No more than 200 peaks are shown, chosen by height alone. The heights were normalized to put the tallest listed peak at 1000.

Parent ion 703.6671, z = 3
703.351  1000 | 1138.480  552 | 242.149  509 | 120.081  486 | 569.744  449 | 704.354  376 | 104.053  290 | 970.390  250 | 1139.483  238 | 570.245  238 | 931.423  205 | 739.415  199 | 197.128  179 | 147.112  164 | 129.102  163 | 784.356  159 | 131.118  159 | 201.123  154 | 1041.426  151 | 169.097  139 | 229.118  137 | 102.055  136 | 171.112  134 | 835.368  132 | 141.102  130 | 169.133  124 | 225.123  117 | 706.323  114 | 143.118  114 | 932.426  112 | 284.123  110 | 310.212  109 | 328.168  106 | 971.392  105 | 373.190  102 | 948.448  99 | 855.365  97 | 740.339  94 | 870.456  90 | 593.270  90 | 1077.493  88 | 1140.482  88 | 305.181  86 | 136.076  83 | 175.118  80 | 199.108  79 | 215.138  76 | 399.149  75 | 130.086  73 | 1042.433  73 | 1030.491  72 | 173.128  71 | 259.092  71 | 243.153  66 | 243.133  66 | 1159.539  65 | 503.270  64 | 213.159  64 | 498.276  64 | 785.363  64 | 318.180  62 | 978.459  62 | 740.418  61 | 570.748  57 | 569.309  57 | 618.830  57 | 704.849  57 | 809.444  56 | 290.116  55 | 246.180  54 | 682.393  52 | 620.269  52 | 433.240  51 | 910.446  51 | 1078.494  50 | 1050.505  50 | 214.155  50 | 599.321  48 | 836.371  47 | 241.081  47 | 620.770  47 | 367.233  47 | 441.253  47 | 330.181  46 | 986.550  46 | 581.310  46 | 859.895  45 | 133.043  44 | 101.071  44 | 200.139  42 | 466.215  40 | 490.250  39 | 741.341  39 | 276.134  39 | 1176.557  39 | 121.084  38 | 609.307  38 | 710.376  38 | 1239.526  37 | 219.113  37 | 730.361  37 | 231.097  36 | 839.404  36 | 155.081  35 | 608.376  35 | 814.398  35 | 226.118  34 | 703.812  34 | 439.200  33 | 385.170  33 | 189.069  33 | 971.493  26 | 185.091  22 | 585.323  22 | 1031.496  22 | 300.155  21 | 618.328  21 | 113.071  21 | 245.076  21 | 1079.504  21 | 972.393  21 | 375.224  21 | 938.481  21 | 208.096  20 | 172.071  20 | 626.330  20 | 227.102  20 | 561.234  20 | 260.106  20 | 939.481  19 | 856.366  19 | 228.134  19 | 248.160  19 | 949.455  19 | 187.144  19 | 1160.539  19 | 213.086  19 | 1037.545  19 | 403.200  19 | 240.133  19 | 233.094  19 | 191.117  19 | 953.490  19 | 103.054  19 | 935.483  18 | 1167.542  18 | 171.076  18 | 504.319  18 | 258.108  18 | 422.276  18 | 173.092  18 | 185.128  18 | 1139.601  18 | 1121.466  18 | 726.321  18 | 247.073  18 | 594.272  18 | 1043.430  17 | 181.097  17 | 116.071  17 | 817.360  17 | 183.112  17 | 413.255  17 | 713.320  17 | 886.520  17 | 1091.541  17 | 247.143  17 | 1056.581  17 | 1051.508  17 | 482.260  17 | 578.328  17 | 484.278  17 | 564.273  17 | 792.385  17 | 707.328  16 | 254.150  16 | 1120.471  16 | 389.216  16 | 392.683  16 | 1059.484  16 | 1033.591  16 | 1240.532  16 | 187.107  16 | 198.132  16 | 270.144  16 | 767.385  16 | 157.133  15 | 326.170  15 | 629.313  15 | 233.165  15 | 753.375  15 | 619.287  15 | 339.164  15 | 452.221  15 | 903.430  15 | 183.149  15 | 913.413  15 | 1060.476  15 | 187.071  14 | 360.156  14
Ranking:
  LQMPVLGMTPADDFC[Carbamidomethyl]QGTK | confident
PTMs: carbamidomethylation on C15; Monoisotopic mass: 2107.9741 Da; Error: +2.6 ppm; Cleavages seen: 16 of 18; Source protein: Dihydropyrimidinase-related protein 4 (DPYSL4, O14531)
Peak assignments:
- 101.071: imm(Q)
- 104.053: imm(M)
- 116.071: y2-NH3(2+)
- 120.081: imm(F)
- 121.084: imm(F) isotope
- 129.102: y1-H2O
- 130.086: y1-NH3
- 133.043: imm(C(cam))
- 141.102: internal PA-CO
- 143.118: internal LG-CO
- 147.112: y1
- 169.097: internal PA
- 169.133: internal PV-CO
- 171.112: internal LG
- 181.097: internal TP-H2O
- 187.071: internal AD
- 189.069: internal GM
- 197.128: internal PV
- 198.132: internal PV isotope
- 199.108: internal TP
- 213.159: internal VL
- 214.155: a2
- 225.123: b2-NH3
- 233.094: internal MT
- 242.149: b2
- 243.153: b2 isotope
- 248.160: y2
- 260.106: internal QM
- 270.144: internal TPA
- 284.123: internal PAD
- 290.116: internal GMT
- 305.181: y3
- 310.212: internal PVL
- 328.168: internal MPV
- 367.233: internal PVLG
- 373.190: b3
- 385.170: internal TPAD
- 399.149: internal PADD
- 403.200: internal LGMT
- 433.240: y4
- 441.253: internal MPVL
- 498.276: internal PVLGM
- 561.234: y10-NH3(2+)
- 569.309: b5
- 569.744: y10(2+)
- 570.245: y10(2+) isotope
- 570.748: y10(2+) 2nd isotope
- 593.270: y5
- 594.272: y5 isotope
- 599.321: internal PVLGMT
- 620.269: y11(2+)
- 620.770: y11(2+) isotope
- 682.393: b6
- 739.415: b7
- 740.339: y6
- 740.418: b7 isotope
- 741.341: y6 isotope
- 855.365: y7
- 856.366: y7 isotope
- 859.895: y16-H2O(2+)
- 870.456: b8
- 953.490: b9-H2O
- 970.390: y8
- 971.392: y8 isotope
- 972.393: y8 2nd isotope
- 1041.426: y9
- 1042.433: y9 isotope
- 1043.430: y9 2nd isotope
- 1120.471: y10-H2O
- 1121.466: y10-H2O isotope
- 1138.480: y10
- 1139.483: y10 isotope
- 1139.601: b11
- 1140.482: y10 2nd isotope
- 1239.526: y11
- 1240.532: y11 isotope

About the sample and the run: The sample derives from Homo sapiens. Experimental condition: method: strong cation exchange fractionation; extract: strong cation exchange peptide fraction; fraction: SCX fraction 4. Digestion enzyme: trypsin. The technique used to fragment the peptides was HCD.